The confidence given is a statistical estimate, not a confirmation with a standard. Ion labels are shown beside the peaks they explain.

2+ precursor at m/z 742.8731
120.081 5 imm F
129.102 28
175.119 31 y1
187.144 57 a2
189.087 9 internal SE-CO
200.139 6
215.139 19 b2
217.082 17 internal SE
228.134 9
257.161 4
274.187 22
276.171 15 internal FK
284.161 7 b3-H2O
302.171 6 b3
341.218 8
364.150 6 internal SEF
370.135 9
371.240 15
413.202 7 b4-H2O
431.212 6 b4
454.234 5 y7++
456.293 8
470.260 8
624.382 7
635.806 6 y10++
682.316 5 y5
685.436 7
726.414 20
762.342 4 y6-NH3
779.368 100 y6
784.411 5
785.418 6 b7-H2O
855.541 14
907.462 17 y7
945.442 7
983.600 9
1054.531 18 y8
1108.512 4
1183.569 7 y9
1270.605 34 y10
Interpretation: TISEFKPTYQDR (very strong)
Share of listed intensity explained: 67%
Species: Homo sapiens
Measured neutral mass: 1483.732 Da
Residues whose order the peaks leave open: T1-I2, T8-D11

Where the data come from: Material from Homo sapiens was analysed. Sample details: clinical group: histologically normal; time: adult; material: gallbladder; extract: basic reversed-phase peptide fractionation; method: basic reversed-phase fractionation, LTQ Orbitrap Elite; fraction: 03. Note that fragmentation was by HCD.